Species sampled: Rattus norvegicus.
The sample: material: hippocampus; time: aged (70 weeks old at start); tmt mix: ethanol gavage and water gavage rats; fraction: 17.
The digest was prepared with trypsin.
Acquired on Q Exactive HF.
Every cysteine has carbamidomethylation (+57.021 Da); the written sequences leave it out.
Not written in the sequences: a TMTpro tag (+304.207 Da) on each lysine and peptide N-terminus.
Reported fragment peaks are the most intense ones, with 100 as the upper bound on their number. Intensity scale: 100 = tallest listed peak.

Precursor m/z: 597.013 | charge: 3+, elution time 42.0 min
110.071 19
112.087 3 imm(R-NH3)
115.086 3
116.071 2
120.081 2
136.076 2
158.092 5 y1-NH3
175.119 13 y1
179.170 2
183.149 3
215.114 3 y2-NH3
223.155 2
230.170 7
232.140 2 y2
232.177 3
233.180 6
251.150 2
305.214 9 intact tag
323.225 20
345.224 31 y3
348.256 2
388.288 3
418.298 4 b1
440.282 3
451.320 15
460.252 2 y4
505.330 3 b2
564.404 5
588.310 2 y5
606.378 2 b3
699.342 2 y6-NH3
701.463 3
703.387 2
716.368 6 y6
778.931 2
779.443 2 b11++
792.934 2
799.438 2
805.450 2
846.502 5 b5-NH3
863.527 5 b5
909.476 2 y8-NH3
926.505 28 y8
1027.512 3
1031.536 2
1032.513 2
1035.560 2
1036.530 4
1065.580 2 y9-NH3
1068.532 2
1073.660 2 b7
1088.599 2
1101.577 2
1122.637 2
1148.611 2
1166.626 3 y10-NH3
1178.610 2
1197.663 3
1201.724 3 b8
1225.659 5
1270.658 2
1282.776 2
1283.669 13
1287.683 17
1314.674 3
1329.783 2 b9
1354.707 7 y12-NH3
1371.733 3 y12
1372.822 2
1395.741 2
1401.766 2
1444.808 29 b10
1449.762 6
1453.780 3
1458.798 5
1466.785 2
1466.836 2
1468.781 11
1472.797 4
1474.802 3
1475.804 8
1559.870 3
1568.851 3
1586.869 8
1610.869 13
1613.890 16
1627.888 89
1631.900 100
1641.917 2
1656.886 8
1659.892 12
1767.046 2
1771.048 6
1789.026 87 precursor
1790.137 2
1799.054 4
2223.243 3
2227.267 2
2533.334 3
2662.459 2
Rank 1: LSTTRPIQQDLGR
Posterior probability: 0.99
Other candidates: n/a
Modifications: only the fixed ones | Elemental formula: C70[13C]7H134N22[15N]2O24 | Theoretical neutral mass: 1788.0178 Da | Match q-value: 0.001 | Protein match: Voltage-dependent P/Q-type calcium channel subunit alpha-1A (Cacna1a, P54282) | Protein positions: 1002-1014 | Organism: Rattus norvegicus | Neutral mass: 1788.017 Da